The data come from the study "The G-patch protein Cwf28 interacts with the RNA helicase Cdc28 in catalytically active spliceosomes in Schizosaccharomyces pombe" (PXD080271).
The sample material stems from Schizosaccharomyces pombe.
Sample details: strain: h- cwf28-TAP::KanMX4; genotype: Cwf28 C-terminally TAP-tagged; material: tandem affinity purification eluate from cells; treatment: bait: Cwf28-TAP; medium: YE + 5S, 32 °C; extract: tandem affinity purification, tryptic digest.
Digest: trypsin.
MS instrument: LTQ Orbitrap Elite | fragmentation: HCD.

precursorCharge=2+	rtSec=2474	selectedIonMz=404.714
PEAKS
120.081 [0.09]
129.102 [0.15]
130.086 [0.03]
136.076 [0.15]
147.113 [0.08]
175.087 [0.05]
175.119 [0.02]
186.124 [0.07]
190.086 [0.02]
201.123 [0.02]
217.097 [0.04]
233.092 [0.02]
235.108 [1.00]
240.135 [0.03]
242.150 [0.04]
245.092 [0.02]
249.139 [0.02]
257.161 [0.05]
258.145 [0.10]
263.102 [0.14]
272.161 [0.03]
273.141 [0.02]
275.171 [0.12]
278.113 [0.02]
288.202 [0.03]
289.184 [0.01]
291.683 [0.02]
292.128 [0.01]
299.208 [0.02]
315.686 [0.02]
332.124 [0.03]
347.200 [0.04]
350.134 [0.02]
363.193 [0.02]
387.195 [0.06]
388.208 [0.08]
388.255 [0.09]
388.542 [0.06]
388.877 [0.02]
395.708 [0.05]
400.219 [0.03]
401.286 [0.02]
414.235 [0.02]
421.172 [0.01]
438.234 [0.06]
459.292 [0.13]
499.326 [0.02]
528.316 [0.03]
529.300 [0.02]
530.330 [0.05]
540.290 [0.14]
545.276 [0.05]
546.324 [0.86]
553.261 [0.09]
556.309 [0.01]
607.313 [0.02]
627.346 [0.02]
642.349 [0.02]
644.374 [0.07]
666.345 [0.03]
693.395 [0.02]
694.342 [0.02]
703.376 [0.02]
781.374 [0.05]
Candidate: DFSAIQK [confident, 99%]
Formula: C36H57N9O12 | Calculated monoisotopic mass: 807.4127 Da | Bond coverage: 6 of 6 | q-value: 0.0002 | From protein: Peptidyl-prolyl cis-trans isomerase cyp8 (cyp8, Q09928) | Protein positions: 175-181 | Protein's organism: Schizosaccharomyces pombe | Precursor neutral mass: 807.413 Da | Order not shown by the fragments: none
Ion assignments:
- 120.081: imm(F)
- 129.102: y1-H2O
- 130.086: y1-NH3
- 147.113: y1
- 235.108: a2
- 242.150: int IQ
- 245.092: b2-H2O
- 257.161: y2-H2O
- 258.145: y2-NH3
- 263.102: b2
- 272.161: int SAI
- 275.171: y2
- 332.124: b3-H2O
- 347.200: y6^2+
- 350.134: b3
- 388.255: y3
- 395.708: precursor-H2O^2+
- 400.219: int SAIQ
- 421.172: b4
- 459.292: y4
- 528.316: y5-H2O
- 529.300: y5-NH3
- 546.324: y5
- 693.395: y6